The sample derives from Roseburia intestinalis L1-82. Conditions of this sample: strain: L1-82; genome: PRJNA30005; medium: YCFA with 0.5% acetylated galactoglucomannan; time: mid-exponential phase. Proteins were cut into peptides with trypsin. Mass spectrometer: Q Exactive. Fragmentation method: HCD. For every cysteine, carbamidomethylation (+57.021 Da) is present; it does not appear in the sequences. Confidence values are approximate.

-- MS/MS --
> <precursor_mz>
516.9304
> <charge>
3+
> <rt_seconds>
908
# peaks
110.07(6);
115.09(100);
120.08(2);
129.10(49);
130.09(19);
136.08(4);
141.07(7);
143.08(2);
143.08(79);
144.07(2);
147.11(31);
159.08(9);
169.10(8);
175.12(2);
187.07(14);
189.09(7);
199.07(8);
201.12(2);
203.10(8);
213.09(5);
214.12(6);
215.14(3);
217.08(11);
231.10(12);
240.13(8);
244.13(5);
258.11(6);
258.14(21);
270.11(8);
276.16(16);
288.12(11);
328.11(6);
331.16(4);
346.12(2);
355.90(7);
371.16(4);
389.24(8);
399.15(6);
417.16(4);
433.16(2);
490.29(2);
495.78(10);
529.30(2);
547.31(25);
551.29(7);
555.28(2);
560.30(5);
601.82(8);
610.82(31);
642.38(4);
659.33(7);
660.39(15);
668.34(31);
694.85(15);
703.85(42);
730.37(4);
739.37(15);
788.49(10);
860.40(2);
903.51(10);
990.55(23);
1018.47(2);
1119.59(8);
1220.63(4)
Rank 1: AAADTESDKIGTLEK
Match confidence: very strong
Modifications: none | Formula: C64H109N17O27 | Calculated monoisotopic mass: 1547.7679 Da | Error: +1.0 ppm | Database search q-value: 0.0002 | Species: Roseburia intestinalis | Precursor neutral mass: 1547.769 Da | Residues the ladder does not order: none
Interpreted peaks: [(115.09, "a2"), (129.10, "y1-H2O"), (130.09, "y1-NH3"), (141.07, "GT-H2O internal"), (143.08, "b2"), (147.11, "y1"), (159.08, "GT internal"), (187.07, "AD internal"), (189.09, "DT-CO internal"), (199.07, "DT-H2O internal"), (203.10, "TE-CO internal"), (213.09, "TE-H2O internal"), (214.12, "b3"), (215.14, "TL internal"), (217.08, "DT internal"), (231.10, "TE internal"), (244.13, "DK internal"), (258.11, "AAD internal"), (258.14, "y2-H2O"), (270.11, "ADT-H2O internal"), (276.16, "y2"), (288.12, "ADT internal"), (328.11, "DTE-H2O internal"), (331.16, "SDK internal"), (346.12, "DTE internal"), (389.24, "y3"), (417.16, "ADTE internal"), (433.16, "DTES internal"), (490.29, "y4"), (495.78, "y9++"), (529.30, "y5-H2O"), (547.31, "y5"), (551.29, "y10-H2O++"), (560.30, "y10++"), (601.82, "y11-H2O++"), (610.82, "y11++"), (642.38, "y6-H2O"), (659.33, "y12-H2O++"), (660.39, "y6"), (668.34, "y12++"), (694.85, "y13-H2O++"), (703.85, "y13++"), (730.37, "y14-H2O++"), (739.37, "y14++"), (788.49, "y7"), (903.51, "y8"), (990.55, "y9"), (1119.59, "y10"), (1220.63, "y11")]